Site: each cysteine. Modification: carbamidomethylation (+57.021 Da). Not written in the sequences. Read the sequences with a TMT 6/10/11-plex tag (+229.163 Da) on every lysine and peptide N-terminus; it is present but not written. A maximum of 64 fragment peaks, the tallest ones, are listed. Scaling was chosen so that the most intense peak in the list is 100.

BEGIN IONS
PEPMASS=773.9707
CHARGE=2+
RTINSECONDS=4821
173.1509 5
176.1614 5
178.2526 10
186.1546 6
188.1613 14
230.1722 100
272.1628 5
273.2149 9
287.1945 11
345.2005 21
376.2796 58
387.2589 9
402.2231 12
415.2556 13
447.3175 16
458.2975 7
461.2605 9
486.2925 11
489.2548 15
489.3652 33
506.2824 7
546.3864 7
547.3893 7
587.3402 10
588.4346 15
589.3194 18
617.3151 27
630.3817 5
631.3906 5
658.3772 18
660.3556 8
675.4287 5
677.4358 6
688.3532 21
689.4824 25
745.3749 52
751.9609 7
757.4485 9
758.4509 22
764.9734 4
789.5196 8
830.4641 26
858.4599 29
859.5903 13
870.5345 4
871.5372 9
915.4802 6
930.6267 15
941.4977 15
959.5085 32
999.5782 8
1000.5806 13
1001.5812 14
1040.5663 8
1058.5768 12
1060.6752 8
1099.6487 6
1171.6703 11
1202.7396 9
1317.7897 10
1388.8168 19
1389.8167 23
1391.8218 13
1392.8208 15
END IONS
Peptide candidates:
#1 N[+0.9840]GSQAGITVLK	0.99
PTMs: deamidation on N1
Formula: C62[13C]8H121N15[15N]2O21
Explained intensity: 61%
Bonds covered: 10 of 10
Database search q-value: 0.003
Taxon: Desulfitobacterium hafniense
Precursor neutral mass: 1545.927 Da
Residues whose order the peaks leave open: none
Fragment annotation: 230.1722 -> intact tag, 272.1628 -> int(GIT), 345.2005 -> b1, 376.2796 -> y1, 402.2231 -> b2, 461.2605 -> a3, 489.2548 -> b3, 489.3652 -> y2, 588.4346 -> y3, 589.3194 -> a4, 617.3151 -> b4, 660.3556 -> a5, 688.3532 -> b5, 689.4824 -> y4, 745.3749 -> b6, 764.9734 -> precursor-H2O^2+, 830.4641 -> a7, 858.4599 -> b7, 859.5903 -> y6, 930.6267 -> y7, 941.4977 -> b8-H2O, 959.5085 -> b8, 1040.5663 -> b9-H2O, 1058.5768 -> b9, 1171.6703 -> b10, 1202.7396 -> y10

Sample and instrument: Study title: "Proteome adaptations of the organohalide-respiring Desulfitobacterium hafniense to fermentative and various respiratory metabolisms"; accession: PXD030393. This sample is of Desulfitobacterium hafniense DCB-2 origin. Recorded for this sample: strain: DCB-2; material: cells; extract: OFF-Gel peptide fraction; fraction: 06. The peptides come from proteins digested with trypsin. Instrument: Orbitrap Fusion Lumos (fragmentation by HCD).